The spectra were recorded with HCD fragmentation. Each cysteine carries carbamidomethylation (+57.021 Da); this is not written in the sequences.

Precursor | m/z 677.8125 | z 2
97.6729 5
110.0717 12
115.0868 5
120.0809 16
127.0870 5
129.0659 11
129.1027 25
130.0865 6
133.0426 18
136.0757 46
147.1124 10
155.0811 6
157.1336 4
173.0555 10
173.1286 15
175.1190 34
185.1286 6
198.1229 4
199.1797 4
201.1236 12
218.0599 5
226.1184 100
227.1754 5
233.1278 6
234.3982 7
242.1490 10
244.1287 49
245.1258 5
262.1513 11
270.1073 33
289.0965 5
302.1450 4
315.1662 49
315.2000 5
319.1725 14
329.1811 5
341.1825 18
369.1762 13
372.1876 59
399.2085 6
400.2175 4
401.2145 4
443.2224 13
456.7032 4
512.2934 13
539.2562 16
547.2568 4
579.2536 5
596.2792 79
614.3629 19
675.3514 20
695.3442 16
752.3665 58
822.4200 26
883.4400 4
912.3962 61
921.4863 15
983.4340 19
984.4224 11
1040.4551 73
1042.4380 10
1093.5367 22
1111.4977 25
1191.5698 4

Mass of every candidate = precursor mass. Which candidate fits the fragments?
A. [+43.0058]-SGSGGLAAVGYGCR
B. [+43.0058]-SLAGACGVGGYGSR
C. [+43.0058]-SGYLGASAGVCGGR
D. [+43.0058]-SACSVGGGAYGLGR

The answer is B.

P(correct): 99%
Peak identities: b2-H2O = 226.1184, y6 = 596.2792, y11 = 1040.4551, y9 = 912.3962, b4 = 372.1876, y8 = 752.3665, b3 = 315.1662, b2 = 244.1287, imm(Y) = 136.0757, y1 = 175.1190, y12 = 1111.4977, y10 = 983.4340, imm(C(cam)) = 133.0426, y7 = 695.3442, y5 = 539.2562, y3 = 319.1725, b5 = 443.2224, y2 = 262.1513, internal AG = 129.0659, internal LAG = 242.1490, internal LA = 185.1286, internal GAC = 289.0965, y2-NH3 = 245.1258, y6-NH3 = 579.2536, internal CG = 218.0599, internal LA-CO = 157.1336, y9++ = 456.7032, y3-NH3 = 302.1450